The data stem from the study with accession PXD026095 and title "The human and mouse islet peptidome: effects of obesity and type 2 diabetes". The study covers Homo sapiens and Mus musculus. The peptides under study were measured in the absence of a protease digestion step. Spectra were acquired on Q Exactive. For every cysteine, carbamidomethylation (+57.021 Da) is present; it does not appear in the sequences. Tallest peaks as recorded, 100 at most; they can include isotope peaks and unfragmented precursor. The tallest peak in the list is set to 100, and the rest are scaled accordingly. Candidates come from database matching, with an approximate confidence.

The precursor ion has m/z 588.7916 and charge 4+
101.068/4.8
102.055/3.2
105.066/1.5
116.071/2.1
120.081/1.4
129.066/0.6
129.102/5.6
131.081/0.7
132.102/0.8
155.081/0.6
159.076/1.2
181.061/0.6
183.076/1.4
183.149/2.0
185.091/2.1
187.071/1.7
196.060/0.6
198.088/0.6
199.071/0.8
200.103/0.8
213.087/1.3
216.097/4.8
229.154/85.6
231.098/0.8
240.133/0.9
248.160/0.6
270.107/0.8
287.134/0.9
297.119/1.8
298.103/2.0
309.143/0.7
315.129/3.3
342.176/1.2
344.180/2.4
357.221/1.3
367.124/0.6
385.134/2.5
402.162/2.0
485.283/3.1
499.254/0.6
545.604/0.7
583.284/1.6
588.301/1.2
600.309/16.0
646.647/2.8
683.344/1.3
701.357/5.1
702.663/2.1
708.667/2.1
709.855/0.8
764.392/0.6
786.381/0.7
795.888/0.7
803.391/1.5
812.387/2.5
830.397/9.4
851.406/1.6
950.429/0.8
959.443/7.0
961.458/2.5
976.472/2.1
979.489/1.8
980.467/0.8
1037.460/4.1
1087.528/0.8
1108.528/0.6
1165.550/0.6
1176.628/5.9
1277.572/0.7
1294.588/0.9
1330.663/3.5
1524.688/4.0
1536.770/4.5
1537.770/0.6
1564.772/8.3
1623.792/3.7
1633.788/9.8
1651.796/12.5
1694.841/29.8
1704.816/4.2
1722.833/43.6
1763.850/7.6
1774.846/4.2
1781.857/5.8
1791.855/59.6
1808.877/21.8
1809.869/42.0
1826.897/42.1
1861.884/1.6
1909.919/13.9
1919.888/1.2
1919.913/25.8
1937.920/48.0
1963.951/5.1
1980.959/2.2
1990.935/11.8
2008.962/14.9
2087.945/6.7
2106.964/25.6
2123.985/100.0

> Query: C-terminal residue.
Leucine or isoleucine, written L/I.

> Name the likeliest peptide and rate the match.
RSLQDTEEKSRSFSASQADPL, confident, 99%

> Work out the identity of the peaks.
132.10  y1
229.15  y2
344.18  y3
357.22  b3
485.28  b4
600.31  b5
701.36  b6
830.40  b7
959.44  b8
1087.53  b9
1330.66  b11
1564.77  b13
1651.80  b14
1722.83  b15
1809.87  b16
1937.92  b17
646.65  b17³⁺
2008.96  b18
2123.99  b19
708.67  b19³⁺
583.28  b5-NH3
683.34  b6-H2O
342.18  b6-H2O²⁺
812.39  b7-H2O
1633.79  b14-H2O
1704.82  b15-H2O
1791.86  b16-H2O
1919.91  b17-H2O
1990.94  b18-H2O
2106.96  b19-NH3
1536.77  a13
1694.84  a15
1909.92  a17
1980.96  a18
131.08  internal SA-CO
159.08  internal SA
185.09  internal DP-CO
187.07  internal AD
198.09  internal SQ-H2O
200.10  internal QA
213.09  internal DP
216.10  internal SQ
231.10  internal TE
287.13  internal ASQ
315.13  internal QAD
402.16  internal SQAD
102.06  immonium E
120.08  immonium F
1537.77  a13+i

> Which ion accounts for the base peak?
m/z 2123.985 represents b19, namely the first 19 residues (RSLQDTEEKSRSFSASQAD), charge 1+.

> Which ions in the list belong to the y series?
y1, y2 and y3.

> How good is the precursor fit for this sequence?
The calculated m/z comes out at 588.7911, for an error of +0.8 ppm.